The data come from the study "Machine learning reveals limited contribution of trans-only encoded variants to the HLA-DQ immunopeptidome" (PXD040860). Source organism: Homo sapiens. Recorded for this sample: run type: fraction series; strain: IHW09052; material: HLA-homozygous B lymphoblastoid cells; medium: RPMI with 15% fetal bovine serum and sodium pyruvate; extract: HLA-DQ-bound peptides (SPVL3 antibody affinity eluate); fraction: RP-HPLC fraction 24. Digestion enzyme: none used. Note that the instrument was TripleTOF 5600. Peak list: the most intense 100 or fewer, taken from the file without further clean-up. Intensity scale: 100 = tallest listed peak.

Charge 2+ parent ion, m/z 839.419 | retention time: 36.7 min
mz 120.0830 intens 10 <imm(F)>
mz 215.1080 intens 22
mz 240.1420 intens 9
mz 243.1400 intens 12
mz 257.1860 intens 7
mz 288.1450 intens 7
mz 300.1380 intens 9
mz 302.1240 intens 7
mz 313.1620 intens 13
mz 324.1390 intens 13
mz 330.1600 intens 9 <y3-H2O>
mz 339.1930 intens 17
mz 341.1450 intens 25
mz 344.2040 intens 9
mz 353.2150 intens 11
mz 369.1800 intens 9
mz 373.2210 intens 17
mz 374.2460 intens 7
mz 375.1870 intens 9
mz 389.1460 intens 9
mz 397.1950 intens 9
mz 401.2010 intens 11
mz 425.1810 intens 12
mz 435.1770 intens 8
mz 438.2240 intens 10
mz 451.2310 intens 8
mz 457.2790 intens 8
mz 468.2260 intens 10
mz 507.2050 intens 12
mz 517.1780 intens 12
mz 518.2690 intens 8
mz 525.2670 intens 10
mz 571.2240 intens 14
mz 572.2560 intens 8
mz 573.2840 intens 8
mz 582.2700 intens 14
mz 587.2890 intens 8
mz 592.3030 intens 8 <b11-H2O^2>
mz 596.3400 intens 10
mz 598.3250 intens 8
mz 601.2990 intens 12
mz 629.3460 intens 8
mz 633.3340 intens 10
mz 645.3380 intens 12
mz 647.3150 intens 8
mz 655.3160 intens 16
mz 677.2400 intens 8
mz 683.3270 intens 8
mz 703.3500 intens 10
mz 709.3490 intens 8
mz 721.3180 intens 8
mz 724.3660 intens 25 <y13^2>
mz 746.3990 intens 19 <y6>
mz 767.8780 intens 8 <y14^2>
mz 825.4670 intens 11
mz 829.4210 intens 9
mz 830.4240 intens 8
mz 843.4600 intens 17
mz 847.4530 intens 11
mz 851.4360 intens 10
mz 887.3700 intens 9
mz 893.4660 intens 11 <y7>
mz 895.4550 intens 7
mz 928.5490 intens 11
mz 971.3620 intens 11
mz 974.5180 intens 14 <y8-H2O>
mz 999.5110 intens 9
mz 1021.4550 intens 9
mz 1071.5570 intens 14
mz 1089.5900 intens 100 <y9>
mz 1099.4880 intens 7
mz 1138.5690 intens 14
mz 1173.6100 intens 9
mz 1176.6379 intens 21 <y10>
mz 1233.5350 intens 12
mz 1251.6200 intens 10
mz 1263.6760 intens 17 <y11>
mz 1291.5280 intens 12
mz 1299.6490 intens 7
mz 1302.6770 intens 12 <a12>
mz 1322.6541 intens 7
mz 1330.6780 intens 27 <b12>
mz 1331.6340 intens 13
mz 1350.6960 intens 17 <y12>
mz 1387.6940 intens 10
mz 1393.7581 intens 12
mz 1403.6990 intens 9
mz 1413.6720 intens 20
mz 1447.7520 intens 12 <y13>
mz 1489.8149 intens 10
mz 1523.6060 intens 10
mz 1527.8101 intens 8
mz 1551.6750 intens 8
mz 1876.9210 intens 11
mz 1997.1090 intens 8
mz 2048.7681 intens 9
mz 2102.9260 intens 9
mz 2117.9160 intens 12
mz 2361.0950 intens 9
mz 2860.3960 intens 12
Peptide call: (+42.01)-TSPSSSPVFRLETLD
Certainty: near certain, 99%
Protein match: Transient receptor potential cation channel subfamily V member 2 (TRPV2, Q9Y5S1)
Residues: 2-16
Species: Homo sapiens
Neutral mass: 1676.823 Da
Order not fixed by the main ion series: P7-V8, R10-E12, T13-D15